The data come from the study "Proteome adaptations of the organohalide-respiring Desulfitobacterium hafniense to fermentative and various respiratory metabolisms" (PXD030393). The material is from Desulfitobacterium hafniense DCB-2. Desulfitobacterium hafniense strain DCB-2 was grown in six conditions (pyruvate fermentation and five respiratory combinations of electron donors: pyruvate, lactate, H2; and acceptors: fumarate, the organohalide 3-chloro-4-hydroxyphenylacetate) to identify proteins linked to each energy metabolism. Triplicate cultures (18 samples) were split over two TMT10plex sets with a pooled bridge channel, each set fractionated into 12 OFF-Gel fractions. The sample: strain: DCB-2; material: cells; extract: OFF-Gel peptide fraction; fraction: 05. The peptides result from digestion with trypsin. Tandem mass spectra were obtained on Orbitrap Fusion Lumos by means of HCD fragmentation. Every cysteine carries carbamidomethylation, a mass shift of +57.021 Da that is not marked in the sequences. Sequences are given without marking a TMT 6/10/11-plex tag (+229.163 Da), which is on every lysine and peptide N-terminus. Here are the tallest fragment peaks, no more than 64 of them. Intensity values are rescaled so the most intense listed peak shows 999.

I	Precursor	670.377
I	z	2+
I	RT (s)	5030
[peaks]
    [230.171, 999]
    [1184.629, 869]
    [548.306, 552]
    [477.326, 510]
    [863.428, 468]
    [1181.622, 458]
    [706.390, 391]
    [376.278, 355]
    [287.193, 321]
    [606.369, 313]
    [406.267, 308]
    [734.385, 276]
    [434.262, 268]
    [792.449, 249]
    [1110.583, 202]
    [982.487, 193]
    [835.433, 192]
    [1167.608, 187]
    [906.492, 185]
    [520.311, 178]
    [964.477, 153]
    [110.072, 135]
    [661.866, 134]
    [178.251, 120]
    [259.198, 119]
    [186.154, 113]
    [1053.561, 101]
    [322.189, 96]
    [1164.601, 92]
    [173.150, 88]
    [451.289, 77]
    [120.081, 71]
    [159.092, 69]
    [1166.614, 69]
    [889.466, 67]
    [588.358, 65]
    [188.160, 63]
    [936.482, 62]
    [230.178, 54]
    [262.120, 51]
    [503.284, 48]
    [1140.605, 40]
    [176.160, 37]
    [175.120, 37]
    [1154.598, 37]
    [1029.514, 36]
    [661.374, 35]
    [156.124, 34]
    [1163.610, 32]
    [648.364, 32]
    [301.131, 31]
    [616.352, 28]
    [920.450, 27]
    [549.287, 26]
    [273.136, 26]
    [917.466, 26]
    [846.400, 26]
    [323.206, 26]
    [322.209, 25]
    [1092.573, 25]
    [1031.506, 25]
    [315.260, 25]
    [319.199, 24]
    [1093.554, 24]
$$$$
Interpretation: GFNWETK - 0.99
PTMs: only the fixed ones | Elemental formula: C57[13C]8H96N12[15N]2O16 | Calculated monoisotopic mass: 1338.7338 Da | Bond coverage: 6 of 6 | Source protein: Peptidoglycan-binding LysM (Dhaf_2242, B8FSR2) | Protein positions: 215-221 | Neutral mass: 1338.739 Da | Specificity: one end was not made by the enzyme | Order not shown by the fragments: none
Peak annotations:
- whole tag, 230.171
- b3, 548.306
- y2, 477.326
- b5, 863.428
- a4, 706.390
- y1, 376.278
- b1, 287.193
- y3, 606.369
- a2, 406.267
- b4, 734.385
- b2, 434.262
- y4, 792.449
- a5, 835.433
- y5, 906.492
- a3, 520.311
- b6, 964.477
- precursor-NH3²⁺, 661.866
- a1, 259.198
- y6, 1053.561
- Imm-F, 120.081
- Imm-W, 159.092
- y5-NH3, 889.466
- y3-H2O, 588.358
- a6, 936.482
- internal FN, 262.120
- precursor-H2O²⁺, 661.374
- internal NW, 301.131
- internal NW-CO, 273.136
- b5-NH3, 846.400